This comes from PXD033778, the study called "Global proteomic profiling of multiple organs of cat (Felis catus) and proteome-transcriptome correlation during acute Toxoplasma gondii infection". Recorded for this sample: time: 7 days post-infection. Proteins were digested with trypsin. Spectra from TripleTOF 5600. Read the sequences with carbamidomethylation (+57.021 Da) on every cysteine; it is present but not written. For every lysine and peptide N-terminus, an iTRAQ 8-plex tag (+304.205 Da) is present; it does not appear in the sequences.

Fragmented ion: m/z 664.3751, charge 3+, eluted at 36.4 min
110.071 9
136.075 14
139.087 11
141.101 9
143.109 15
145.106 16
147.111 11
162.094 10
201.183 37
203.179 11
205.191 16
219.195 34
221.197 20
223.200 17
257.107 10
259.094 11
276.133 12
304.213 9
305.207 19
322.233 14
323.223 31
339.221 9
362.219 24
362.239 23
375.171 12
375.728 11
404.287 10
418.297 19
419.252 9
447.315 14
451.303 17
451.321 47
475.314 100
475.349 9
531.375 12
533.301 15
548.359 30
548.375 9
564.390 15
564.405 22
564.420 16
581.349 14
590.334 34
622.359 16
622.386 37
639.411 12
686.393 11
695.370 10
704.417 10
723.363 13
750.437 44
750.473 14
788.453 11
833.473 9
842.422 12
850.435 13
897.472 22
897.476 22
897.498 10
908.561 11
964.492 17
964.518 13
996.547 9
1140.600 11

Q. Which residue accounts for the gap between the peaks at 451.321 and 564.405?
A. Here the gap is 113.084, a match for leucine or isoleucine (L/I) with its residue mass of 113.084.

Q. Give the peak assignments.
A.
y1	451.321
y2	564.405
y6	908.561
b1	362.239
b2	475.314
b3	622.386
b4	750.437
b5	897.476
b6	996.547
b8	1140.600
a2	447.315
int(QM(ox)V)	375.171

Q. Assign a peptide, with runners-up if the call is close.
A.
- GIFQM(ox)VSGSTVLK: 90%

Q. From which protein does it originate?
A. Complement C1q subcomponent subunit A (C1QA, A0ABI8A7P4), residues 230 to 242.